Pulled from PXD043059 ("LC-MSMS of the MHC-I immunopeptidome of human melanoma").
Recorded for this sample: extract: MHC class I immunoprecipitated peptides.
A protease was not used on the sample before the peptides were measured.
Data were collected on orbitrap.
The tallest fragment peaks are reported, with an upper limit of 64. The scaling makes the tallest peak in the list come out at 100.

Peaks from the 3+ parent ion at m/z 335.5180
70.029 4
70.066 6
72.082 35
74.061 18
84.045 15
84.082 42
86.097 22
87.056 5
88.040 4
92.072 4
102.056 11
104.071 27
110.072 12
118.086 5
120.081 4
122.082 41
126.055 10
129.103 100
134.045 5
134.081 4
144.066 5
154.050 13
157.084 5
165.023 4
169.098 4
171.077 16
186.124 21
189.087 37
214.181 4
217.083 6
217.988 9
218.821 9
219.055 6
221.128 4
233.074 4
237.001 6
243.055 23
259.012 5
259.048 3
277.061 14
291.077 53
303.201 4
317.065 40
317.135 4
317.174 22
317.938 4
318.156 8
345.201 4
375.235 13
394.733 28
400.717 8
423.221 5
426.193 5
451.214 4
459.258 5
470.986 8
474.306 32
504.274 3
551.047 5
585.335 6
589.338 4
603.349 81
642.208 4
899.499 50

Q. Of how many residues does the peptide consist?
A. It contains 9 residues.

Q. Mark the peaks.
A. y5+ = 603.349, y8-H2O+ = 899.499, imm K-NH3 = 84.082, a2+ = 189.087, imm V = 72.082, y4+ = 474.306, y7++ = 394.733, imm T = 74.061, imm E-H2O = 84.045, y3+ = 375.235, imm E = 102.056, b2+ = 217.083, y5-H2O+ = 585.335, y8++ = 459.258, y1+ = 118.086

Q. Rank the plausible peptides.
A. SEGKEVRTV, 99%